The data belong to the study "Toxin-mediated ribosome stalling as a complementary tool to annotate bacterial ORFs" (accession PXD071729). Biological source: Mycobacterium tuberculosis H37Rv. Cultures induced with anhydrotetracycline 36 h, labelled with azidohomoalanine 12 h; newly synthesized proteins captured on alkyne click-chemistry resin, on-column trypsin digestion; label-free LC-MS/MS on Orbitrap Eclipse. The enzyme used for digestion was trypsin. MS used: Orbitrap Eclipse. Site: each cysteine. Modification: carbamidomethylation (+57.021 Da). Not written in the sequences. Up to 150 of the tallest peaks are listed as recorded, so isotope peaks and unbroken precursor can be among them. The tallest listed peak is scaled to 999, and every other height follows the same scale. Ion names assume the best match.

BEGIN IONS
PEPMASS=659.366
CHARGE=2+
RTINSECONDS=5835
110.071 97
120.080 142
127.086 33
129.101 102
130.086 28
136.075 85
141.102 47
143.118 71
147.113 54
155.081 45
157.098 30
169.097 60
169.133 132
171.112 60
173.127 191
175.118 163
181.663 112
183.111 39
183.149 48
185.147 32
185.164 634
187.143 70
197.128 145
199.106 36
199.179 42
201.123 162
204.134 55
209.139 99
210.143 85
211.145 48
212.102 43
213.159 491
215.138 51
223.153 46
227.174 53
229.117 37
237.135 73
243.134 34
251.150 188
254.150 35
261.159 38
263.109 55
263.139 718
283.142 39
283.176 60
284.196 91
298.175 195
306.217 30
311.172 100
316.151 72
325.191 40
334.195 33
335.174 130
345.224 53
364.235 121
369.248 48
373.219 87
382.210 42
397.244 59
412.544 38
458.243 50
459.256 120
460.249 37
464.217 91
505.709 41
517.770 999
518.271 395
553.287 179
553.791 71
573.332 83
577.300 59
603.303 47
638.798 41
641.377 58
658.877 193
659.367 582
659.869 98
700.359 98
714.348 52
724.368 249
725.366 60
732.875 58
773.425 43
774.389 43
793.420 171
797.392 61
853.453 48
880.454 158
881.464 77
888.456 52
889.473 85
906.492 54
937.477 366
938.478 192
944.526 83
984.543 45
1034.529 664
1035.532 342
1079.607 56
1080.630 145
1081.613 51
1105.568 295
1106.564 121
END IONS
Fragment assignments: 120.080 (F immonium), 127.086 (internal PG-28), 129.101 (y1-18), 130.086 (y1-17), 141.102 (internal AP-28), 143.118 (internal VA-28), 147.113 (y1), 155.081 (internal PG), 157.098 (internal GV), 169.097 (internal AP), 171.112 (internal VA), 185.164 (a2), 204.134 (y2), 212.102 (internal PGG), 213.159 (b2), 215.138 (internal LE-28), 243.134 (internal LE), 261.159 (internal FL), 283.142 (internal APGG), 284.196 (b3), 311.172 (internal PGGV), 335.174 (y3), 464.217 (y4), 517.770 (y10(2+)), 518.271 (y10(2+) 13C), 553.287 (y11(2+)), 553.791 (y11(2+) 13C), 577.300 (y5), 659.367 (precursor(2+)), 659.869 (precursor(2+) 13C), 724.368 (y6), 725.366 (y6 13C), 880.454 (y8), 881.464 (y8 13C), 937.477 (y9), 938.478 (y9 13C), 1034.529 (y10), 1035.532 (y10 13C), 1105.568 (y11), 1106.564 (y11 13C)
Sequence: LVAPGGVFLEMGK
Probability: 0.99
Mods: none
Elemental formula: C61H100N14O16S
Theoretical neutral mass: 1316.7162 Da
Backbone bonds with an ion: 10 of 12
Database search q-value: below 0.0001
Precursor neutral mass: 1316.717 Da